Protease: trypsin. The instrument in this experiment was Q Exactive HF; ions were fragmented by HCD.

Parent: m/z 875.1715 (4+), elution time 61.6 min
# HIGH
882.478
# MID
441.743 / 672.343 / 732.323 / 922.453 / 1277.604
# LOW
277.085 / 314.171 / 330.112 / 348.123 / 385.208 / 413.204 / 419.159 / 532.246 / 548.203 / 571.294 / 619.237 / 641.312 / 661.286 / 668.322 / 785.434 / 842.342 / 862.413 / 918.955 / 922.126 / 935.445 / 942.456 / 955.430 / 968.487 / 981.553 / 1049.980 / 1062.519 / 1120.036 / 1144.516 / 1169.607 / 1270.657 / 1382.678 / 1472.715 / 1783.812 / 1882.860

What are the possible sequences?
* LAEAM[Oxidation]EAPISDVDGM[Oxidation]VIGGHSDTGMVPLTSHATR (prob. 90%)

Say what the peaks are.
277.09 is internal-M[Oxidation]E; 314.17 is b3; 330.11 is internal-EAM[Oxidation]-H2O; 348.12 is internal-EAM[Oxidation]; 385.21 is b4; 413.20 is internal-PISD; 419.16 is internal-AEAM[Oxidation]; 441.74 is y8^2; 532.25 is b5; 571.29 is y5; 661.29 is b6; 668.32 is b7-CH4SO; 672.34 is y6; 732.32 is b7; 785.43 is y7; 862.41 is y17^2; 882.48 is y8; 918.96 is y18^2; 942.46 is b9; 968.49 is y19^2; 981.55 is y9; 1144.52 is b11; 1169.61 is y11; 1270.66 is y12; 1472.72 is y14

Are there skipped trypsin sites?
None.

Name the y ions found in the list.
y5, y6, y7, y8, y9, y11, y12, y14, y17, y18 and y19.

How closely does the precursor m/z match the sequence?
Calculated m/z: 875.1641; error: +8.5 ppm.

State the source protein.
Malate dehydrogenase (mdh, A0A223V1H0, Maribacter cobaltidurans), residues 156 to 189.